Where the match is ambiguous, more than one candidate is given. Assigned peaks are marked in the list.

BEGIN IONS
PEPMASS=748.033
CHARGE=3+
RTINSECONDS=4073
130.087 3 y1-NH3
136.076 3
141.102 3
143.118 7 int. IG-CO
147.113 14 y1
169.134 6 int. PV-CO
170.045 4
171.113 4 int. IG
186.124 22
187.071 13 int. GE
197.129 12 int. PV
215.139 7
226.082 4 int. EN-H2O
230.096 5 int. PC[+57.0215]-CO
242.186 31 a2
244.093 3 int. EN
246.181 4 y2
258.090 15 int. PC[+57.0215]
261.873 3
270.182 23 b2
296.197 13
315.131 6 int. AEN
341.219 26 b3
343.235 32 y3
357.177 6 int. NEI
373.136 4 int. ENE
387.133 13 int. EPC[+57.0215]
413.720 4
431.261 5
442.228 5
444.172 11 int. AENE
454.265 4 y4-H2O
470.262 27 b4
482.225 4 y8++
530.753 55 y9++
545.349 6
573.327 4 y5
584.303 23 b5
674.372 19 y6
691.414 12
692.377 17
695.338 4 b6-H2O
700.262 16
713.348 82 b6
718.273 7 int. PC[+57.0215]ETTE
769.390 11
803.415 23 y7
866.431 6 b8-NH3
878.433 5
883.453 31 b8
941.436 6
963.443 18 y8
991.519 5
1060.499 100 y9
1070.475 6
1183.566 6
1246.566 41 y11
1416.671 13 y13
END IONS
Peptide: [+57.0215]-VLAENEIGIGEPC[+57.0215]ETTEPVK
P(correct): 70%
Lower-ranked matches: another sequence or form, probability 30%
Measured neutral mass: 2241.077 Da

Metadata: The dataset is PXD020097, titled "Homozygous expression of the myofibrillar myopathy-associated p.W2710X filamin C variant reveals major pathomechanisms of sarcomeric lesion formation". In terms of species, the sample is from Mus musculus. The study examines homozygous knock-in mice carrying the myofibrillar myopathy-associated filamin C p.W2711X truncation to uncover mechanisms of sarcomeric lesion formation. Type I and type II fibers were laser-microdissected from soleus muscle of homozygous and wild-type mice and compared by label-free spectral-counting proteomics. Enzyme used for proteolysis: trypsin. Instrument of acquisition: Q Exactive.